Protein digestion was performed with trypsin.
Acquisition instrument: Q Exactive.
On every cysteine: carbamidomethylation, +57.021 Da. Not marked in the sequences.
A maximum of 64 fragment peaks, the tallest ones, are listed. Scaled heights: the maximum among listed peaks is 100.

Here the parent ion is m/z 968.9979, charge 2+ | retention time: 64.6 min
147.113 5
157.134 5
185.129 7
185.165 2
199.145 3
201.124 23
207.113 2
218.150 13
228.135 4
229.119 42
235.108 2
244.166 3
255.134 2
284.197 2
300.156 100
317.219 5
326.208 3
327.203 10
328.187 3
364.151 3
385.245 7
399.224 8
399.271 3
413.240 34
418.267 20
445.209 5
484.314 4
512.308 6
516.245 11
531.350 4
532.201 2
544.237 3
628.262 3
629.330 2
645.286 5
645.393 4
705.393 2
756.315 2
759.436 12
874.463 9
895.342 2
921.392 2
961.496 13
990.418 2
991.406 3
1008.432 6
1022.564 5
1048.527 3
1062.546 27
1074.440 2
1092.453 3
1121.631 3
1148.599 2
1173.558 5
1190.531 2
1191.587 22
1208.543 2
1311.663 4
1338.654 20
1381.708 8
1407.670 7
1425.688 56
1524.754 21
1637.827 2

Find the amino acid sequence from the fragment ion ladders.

With m/z 968.9979 and charge 2+, the precursor has a neutral mass of 1935.981 Da.

Starting from water plus a proton (19.018), the y series reads from the C-terminus:
y1 147.113: +128.095 = K
y2 218.150: +71.037 = A
y3 317.219: +99.069 = V
y4 418.267: +101.048 = T
y5 531.350: +113.083 = L/I
y6 645.393: +114.043 = N
y7 759.436: +114.043 = N
y8 874.463: +115.027 = D
y9 961.496: +87.033 = S
y10 1062.546: +101.050 = T
y11 1191.587: +129.041 = E
y12 1338.654: +147.067 = F
y13 1425.688: +87.034 = S
y14 1524.754: +99.066 = V
y15 1637.827: +113.073 = L/I
From: last y ion; to: whole peptide (MH+); difference: 299.16 = tentatively L/I + W, order unknown

Start at 1.007 (a proton) and follow the b series from the N-terminus:
b2 229.119: +228.112 = tentatively D + L/I, or E + V, or M + P, order unknown
b3 300.156: +71.037 = A
b4 413.240: +113.084 = L/I
b5 512.308: +99.068 = V

Putting the steps together: (228.112 Da)ALVSFETSDNNLTVAK. This is not a full sequence. Leu and Ile weigh the same, so both are written L.

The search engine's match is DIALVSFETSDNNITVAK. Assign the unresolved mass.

228.112 Da is DI, whose residues add up to 228.111.
Whole peptide: calculated 1935.979 Da, measured 1935.981.

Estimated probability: 99%
Peak identities: 147.113 (y1), 157.134 (IA-CO internal), 185.129 (IA internal), 201.124 (a2), 207.113 (SF-CO internal), 218.150 (y2), 228.135 (NI internal), 229.119 (b2), 235.108 (SF internal), 284.197 (ALV internal), 300.156 (b3), 317.219 (y3), 364.151 (SFE internal), 385.245 (a4), 413.240 (b4), 418.267 (y4), 484.314 (a5), 512.308 (b5), 531.350 (y5), 645.393 (y6), 759.436 (y7), 874.463 (y8), 961.496 (y9), 1062.546 (y10), 1191.587 (y11), 1338.654 (y12), 1407.670 (y13-H2O), 1425.688 (y13), 1524.754 (y14), 1637.827 (y15)
Probably mixed in: VVQVQAYVDDIGYQLPK (2+), giving 199.145 (b2), 244.166 (y2), 327.203 (b3), 705.393 (y6), 1048.527 (y9), 1381.708 (y12)